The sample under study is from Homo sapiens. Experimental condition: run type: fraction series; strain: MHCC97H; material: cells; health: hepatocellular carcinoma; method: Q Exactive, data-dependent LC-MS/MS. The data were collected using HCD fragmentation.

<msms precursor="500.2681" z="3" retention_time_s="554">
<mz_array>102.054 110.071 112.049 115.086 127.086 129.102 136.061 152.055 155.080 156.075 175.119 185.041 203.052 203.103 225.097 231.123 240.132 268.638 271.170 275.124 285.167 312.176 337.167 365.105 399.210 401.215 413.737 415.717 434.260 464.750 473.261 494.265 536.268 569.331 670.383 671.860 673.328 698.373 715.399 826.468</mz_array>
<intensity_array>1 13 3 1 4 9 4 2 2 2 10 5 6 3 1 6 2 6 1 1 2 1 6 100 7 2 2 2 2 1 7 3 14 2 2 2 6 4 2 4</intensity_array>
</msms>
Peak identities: 175.119 (y1 +R); 312.176 (y2 +H); 399.210 (y3 +S); 536.268 (y4 +H); 268.638 (y4++); 673.328 (y5 +H); 337.167 (y5++); 401.215 (y6++ +K); 569.331 (b4); 285.167 (b4++); 698.373 (b5 +E); 826.468 (b6 +K); 413.737 (b6++); 473.261 (b7-H2O++); 494.265 (precursor-H2O+++); 102.054 (imm(E)); 110.071 (imm(H))
Leading candidate: RKFHEKHHSHR
How sure: confident, 99%
Next best: none
Modifications: none; Elemental formula: C65H99N27O15; Precursor error: +0.7 ppm; Order not fixed by the main ion series: R1-H4